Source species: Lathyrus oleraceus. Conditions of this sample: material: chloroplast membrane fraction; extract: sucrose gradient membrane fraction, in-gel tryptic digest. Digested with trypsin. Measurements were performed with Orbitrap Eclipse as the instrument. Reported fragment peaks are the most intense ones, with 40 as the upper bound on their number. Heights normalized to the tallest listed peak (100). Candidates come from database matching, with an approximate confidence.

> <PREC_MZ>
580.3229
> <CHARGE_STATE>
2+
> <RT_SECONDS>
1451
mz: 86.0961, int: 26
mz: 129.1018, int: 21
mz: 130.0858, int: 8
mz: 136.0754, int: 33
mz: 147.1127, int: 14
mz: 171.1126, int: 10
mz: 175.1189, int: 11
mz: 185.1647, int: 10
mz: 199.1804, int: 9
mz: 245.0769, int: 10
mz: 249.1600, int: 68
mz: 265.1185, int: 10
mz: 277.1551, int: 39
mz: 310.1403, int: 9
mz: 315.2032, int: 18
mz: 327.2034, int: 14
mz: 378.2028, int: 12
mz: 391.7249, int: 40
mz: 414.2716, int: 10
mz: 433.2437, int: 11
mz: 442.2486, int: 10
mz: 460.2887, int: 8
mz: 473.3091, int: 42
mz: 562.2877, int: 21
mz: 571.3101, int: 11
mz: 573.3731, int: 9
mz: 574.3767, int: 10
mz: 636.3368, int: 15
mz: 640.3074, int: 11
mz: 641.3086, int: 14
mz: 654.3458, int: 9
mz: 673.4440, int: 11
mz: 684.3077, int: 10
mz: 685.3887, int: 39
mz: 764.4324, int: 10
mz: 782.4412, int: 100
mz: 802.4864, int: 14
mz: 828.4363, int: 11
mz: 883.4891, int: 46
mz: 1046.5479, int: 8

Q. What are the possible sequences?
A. IYTPPDPTKK - near certain, 99%

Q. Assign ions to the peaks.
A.
  147.11 y1
  473.31 y4
  685.39 y6
  782.44 y7
  391.72 y7^2
  883.49 y8
  442.25 y8^2
  1046.55 y9
  277.16 b2
  378.20 b3
  129.10 y1-18
  130.09 y1-17
  764.43 y7-18
  433.24 y8-18^2
  249.16 a2
  265.12 internal YT
  310.14 internal PPD
  327.20 internal PTK
  636.34 internal PPDPTK
  86.10 imm. L/I
  136.08 imm. Y

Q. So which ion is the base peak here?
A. What appears at m/z 782.4412 is y7, namely the last 7 residues (PPDPTKK), charge 1+.

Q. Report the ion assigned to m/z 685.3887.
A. m/z 685.3887, ion y6, the last 6 residues (PDPTKK), charge 1+.

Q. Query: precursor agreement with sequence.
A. The calculated value is m/z 580.3215, and the resulting error is +2.4 ppm.

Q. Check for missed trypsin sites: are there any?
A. The chain stayed uncut after K9, which makes 1.